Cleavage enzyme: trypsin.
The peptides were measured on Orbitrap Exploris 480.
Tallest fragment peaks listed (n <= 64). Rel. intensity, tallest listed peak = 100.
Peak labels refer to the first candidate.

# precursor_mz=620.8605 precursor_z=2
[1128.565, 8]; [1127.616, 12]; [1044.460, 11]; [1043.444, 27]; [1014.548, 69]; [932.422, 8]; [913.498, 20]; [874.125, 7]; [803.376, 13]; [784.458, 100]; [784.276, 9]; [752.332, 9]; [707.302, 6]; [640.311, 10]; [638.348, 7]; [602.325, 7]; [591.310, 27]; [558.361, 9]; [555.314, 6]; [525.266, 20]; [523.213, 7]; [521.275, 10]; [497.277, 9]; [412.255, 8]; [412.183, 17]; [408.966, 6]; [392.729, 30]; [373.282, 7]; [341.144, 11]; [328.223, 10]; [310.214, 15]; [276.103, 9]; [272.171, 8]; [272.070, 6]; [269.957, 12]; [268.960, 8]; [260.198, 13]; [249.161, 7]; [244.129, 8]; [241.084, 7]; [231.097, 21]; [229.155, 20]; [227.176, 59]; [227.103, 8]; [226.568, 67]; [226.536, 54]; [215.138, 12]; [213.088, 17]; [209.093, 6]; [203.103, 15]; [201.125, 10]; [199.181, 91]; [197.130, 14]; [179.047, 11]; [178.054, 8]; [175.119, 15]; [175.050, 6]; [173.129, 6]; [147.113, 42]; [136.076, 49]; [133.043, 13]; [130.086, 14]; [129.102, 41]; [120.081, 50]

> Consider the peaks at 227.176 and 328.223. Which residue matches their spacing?
Here the gap is 101.047, a match for threonine (T) with its residue mass of 101.048.

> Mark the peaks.
* 147.113 = y(1) +K
* 260.198 = y(2) +L
* 373.282 = y(3) +L
* 558.361 = y(5) +NA
* 784.458 = y(7) +PE
* 392.729 = y(7)(2+)
* 913.498 = y(8) +E
* 1014.548 = y(9) +T
* 227.176 = b(2) +IL
* 328.223 = b(3) +T
* 129.102 = y(1)-18
* 130.086 = y(1)-17
* 555.314 = y(10)-18(2+)
* 310.214 = b(3)-18
* 199.181 = a(2)
* 197.130 = int(LT-18)
* 203.103 = int(TE-28)
* 209.093 = int(EP-18)
* 213.088 = int(TE-18)
* 215.138 = int(LT)
* 227.103 = int(EP)
* 231.097 = int(TE)
* 341.144 = int(PEN)
* 412.183 = int(PENA)
* 412.255 = int(NALL)
* 525.266 = int(PENAL)
* 638.348 = int(PENALL)

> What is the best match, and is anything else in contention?
ILTEPENALLK (99%)